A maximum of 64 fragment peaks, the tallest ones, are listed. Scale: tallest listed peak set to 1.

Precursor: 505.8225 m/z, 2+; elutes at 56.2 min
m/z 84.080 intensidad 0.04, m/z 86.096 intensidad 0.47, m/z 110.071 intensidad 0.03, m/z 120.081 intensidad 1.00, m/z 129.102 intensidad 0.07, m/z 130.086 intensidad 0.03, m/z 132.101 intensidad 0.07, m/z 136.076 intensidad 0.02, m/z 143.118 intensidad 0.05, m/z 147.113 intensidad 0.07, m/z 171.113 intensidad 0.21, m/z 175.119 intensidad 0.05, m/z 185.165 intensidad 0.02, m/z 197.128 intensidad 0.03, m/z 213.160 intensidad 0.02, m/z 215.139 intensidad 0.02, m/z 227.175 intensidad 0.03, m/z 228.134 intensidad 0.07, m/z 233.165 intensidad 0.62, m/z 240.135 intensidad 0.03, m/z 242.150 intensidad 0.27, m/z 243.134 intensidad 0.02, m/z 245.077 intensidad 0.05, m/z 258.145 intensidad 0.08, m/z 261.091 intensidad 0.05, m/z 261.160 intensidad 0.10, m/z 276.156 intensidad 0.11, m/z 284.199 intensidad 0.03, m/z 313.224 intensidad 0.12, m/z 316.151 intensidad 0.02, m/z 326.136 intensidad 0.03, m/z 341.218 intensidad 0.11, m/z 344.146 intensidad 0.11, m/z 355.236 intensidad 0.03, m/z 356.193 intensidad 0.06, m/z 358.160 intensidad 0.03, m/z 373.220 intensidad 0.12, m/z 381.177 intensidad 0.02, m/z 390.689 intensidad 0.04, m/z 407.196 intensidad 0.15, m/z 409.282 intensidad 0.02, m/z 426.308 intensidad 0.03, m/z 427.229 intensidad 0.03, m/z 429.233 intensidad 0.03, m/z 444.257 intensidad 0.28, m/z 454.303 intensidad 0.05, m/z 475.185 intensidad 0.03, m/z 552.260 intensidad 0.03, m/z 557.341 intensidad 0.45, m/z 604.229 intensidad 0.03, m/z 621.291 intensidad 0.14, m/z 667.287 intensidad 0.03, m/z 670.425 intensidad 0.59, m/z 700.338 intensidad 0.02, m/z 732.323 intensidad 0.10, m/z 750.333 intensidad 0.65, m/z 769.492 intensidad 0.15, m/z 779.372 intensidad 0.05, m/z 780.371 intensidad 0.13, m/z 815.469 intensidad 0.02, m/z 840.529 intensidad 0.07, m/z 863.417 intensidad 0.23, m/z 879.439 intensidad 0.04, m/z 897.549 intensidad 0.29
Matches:
* IGAVLLAPTR (0.99)
PTMs: none | Formula: C46H83N13O12 | Calculated monoisotopic mass: 1009.6284 Da | Mass error: +2.0 ppm | Share of listed intensity explained: 45% | Bonds covered: 8 of 9 | From protein: ATP-dependent RNA helicase (TGME49_205540, S8GDR3) | Precursor neutral mass: 1009.630 Da | Order taken from the database: P8-T9
Fragment assignments:
mz,ion
175.119,y1
373.220,y3
444.257,y4
557.341,y5
670.425,y6
769.492,y7
840.529,y8
897.549,y9
171.113,b2
242.150,b3
341.218,b4
454.303,b5
356.193,y3-NH3
427.229,y4-NH3
143.118,a2
313.224,a4
426.308,a5
185.165,VL-CO internal
213.160,VL internal
227.175,LL internal
228.134,GAV internal
284.199,AVL internal
86.096,imm L/I
Probable second peptide in the scan: FLEDVMEK/2 at m/z 505.75, with y1 147.113, b2 261.160, y2 276.156, y3 407.196, y5 621.291, y6 750.333, y7 863.417

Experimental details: organism=Toxoplasma gondii ME49. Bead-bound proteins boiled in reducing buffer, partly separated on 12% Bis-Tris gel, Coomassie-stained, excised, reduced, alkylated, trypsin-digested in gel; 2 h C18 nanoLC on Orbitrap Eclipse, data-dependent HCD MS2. Experimental condition: strain: ME49; extract: in-gel tryptic digest. Digestion protease: trypsin. Analysis was carried out on Orbitrap Eclipse.